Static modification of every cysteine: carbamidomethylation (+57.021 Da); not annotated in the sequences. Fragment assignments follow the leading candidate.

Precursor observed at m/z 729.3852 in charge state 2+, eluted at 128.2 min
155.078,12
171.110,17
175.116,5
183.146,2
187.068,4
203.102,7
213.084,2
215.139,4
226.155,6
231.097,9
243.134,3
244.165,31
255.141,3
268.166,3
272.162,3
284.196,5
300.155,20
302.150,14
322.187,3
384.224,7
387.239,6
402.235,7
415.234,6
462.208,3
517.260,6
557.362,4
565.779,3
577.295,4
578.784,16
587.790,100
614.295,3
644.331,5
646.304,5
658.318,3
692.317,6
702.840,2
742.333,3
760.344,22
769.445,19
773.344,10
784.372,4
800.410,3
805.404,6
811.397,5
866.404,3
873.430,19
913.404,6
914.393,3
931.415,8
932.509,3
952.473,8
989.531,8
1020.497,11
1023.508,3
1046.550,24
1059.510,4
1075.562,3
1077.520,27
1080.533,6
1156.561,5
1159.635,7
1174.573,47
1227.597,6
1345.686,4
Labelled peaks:
- y(2), 244.165
- y(4), 402.235
- y(5), 517.260
- y(6), 646.304
- y(7), 760.344
- y(8), 873.430
- y(9), 1020.497
- y(10), 1077.520
- y(11), 1174.573
- y(11)(2+), 587.790
- y(12)(2+), 644.331
- b(2), 171.110
- b(3), 284.196
- y(2)-H2O, 226.155
- y(4)-H2O, 384.224
- y(7)-H2O, 742.333
- y(10)-H2O, 1059.510
- y(11)-H2O, 1156.561
- y(11)-H2O(2+), 578.784
- internal GLP, 268.166
- internal PGF, 302.150
- internal LPGF, 415.234
- internal PGFLNE, 658.318
Top hit: LGLPGFLNEDGTPK, probability 99%
Calculated mass: 1456.7562 Da
Precursor error: -0.2 ppm
Bonds covered: 10 of 13
Source protein: DMSO reductase chain A (dmsA, O67280)
Organism: Aquifex aeolicus
Measured neutral mass: 1456.756 Da
Residues the ladder does not order: L1-G2, G11-T12, P13-K14
Likely interfering peptide: IGELGGYPDLSLPK [z=2] - b(3) 300.155, y(5) 557.362, y(7) 769.445, y(8) 932.509, y(9) 989.531, y(10) 1046.550, y(11) 1159.635

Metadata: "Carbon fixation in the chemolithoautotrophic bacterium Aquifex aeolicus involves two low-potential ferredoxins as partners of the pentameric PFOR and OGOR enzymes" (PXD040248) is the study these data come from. Species sampled: Aquifex aeolicus. Recorded for this sample: strain: VF5; material: cells; medium: SME mineral medium with thiosulfate under H2/CO2; time: late exponential phase; extract: total protein extract (5% SDS), S-Trap digestion. Proteins were subjected to digestion with trypsin. Instrument: Q Exactive (fragmentation by HCD).